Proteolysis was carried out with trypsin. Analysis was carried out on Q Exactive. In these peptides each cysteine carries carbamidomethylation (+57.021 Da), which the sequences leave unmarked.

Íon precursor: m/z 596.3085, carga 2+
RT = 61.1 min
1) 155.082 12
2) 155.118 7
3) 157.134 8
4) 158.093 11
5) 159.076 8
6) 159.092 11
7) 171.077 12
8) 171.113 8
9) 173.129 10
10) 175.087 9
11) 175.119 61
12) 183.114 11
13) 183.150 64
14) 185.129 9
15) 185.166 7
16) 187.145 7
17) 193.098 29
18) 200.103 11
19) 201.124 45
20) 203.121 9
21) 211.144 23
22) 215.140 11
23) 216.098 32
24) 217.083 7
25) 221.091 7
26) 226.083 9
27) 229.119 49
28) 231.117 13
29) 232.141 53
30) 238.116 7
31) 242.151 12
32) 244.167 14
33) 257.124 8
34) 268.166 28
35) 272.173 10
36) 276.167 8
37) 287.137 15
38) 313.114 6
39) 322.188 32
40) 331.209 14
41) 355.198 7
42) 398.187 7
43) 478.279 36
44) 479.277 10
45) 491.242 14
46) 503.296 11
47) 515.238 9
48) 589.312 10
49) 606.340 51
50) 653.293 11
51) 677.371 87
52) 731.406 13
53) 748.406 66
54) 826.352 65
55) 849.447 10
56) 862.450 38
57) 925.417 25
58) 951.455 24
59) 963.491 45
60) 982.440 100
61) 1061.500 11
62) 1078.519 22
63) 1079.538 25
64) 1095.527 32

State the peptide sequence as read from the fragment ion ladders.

At charge 2+, a precursor m/z of 596.3085 gives a neutral mass of 1190.602 Da.

From the C-terminus, the y series, with water plus one proton (19.018) as its origin:
y1 175.119: +156.101 = R
y2 232.141: +57.022 = G
y3 331.209: +99.068 = V
y4 478.279: +147.070 = F
y5 606.340: +128.061 = Q
y6 677.371: +71.031 = A
y7 748.406: +71.035 = A
y8 862.450: +114.044 = N
y9 963.491: +101.041 = T
y10 1078.519: +115.028 = D
Taking the last y ion from MH+ leaves 113.09 = L/I

b series | from N-terminus | start H+ (1.007):
b2 229.119: +228.112 = possibly D + L/I, or E + V, or M + P (order not shown)
b(n) 515.238: +286.119 = a gap, left open

Peptide: LDTNAAQFVGR | calculated mass: 1190.604 Da. These steps cannot tell L from I.

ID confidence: 99%
Fragment ions:
y6	677.371
y7	748.406
y1	175.119
y2	232.141
y5	606.340
b2	229.119
y9	963.491
a2	201.124
y8	862.450
y4	478.279
int TN	216.098
y10	1078.519
int TNA	287.137
y3	331.209
int AQ	200.103
y10-NH3	1061.500
y1-NH3	158.093
y5-NH3	589.312
b5	515.238
int NAA	257.124
int DT	217.083